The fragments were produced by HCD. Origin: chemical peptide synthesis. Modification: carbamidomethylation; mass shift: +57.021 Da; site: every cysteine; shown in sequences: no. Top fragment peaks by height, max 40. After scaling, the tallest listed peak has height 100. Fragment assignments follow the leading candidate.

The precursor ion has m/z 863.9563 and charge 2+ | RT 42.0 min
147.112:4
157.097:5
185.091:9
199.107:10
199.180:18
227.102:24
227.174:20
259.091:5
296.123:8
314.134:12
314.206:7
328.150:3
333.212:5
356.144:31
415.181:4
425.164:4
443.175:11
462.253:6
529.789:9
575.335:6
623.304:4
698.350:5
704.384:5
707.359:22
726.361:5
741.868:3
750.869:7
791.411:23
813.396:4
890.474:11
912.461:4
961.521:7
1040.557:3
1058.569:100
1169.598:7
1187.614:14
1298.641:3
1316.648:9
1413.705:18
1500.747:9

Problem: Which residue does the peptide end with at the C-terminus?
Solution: Lysine, i.e. K.

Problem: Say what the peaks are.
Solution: 147.112 -> y(1) +K, 333.212 -> y(3) +SV, 462.253 -> y(4) +E, 575.335 -> y(5) +L, 704.384 -> y(6) +E, 791.411 -> y(7) +S, 890.474 -> y(8) +V, 961.521 -> y(9) +A, 1058.569 -> y(10) +P, 529.789 -> y(10)++, 1187.614 -> y(11) +E, 1316.648 -> y(12) +E, 1413.705 -> y(13) +P, 707.359 -> y(13)++, 1500.747 -> y(14) +S, 750.869 -> y(14)++, 227.174 -> b(2) +LL, 314.206 -> b(3) +S, 1040.557 -> y(10)-H2O, 1169.598 -> y(11)-H2O, 1298.641 -> y(12)-H2O, 698.350 -> y(13)-H2O++, 741.868 -> y(14)-H2O++, 199.180 -> a(2), 157.097 -> int SP-CO, 185.091 -> int SP, 199.107 -> int PE-CO, 227.102 -> int PE, 259.091 -> int EE, 296.123 -> int SPE-H2O, 314.134 -> int SPE, 356.144 -> int PEE, 443.175 -> int SPEE, 623.304 -> int PEEPAV

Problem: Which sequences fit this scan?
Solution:
  LLSPEEPAVSELESVK, probability 0.99